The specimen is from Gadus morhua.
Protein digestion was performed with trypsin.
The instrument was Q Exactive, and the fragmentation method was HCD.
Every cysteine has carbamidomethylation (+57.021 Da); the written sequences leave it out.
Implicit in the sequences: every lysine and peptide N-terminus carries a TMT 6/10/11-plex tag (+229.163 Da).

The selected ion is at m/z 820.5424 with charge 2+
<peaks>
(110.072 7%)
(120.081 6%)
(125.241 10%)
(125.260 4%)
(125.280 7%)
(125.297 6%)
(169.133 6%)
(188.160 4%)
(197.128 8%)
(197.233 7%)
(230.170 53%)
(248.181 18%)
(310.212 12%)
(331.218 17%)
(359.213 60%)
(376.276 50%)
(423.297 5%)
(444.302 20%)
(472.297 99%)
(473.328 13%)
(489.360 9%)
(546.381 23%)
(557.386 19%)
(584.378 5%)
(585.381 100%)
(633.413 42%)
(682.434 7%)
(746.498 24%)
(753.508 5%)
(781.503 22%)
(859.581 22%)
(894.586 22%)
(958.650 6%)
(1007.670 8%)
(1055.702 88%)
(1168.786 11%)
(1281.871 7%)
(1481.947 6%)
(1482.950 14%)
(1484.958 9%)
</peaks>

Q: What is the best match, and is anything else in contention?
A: ELLPVLISGIK (99%)

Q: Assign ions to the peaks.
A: [(169.13, "internal PV-CO"), (197.13, "internal PV"), (230.17, "tag ion"), (310.21, "internal LPV"), (331.22, "a1"), (359.21, "b1"), (376.28, "y1"), (423.30, "internal LLPV"), (444.30, "a2"), (472.30, "b2"), (489.36, "y2"), (546.38, "y3"), (557.39, "a3"), (585.38, "b3"), (633.41, "y4"), (682.43, "b4"), (746.50, "y5"), (753.51, "a5"), (781.50, "b5"), (859.58, "y6"), (894.59, "b6"), (958.65, "y7"), (1007.67, "b7"), (1055.70, "y8"), (1168.79, "y9"), (1281.87, "y10")]

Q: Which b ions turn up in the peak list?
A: b1, b2, b3, b4, b5, b6 and b7.

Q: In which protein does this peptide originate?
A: Vinculin (VCL, A0A8C5CMJ8), residues 200 to 210.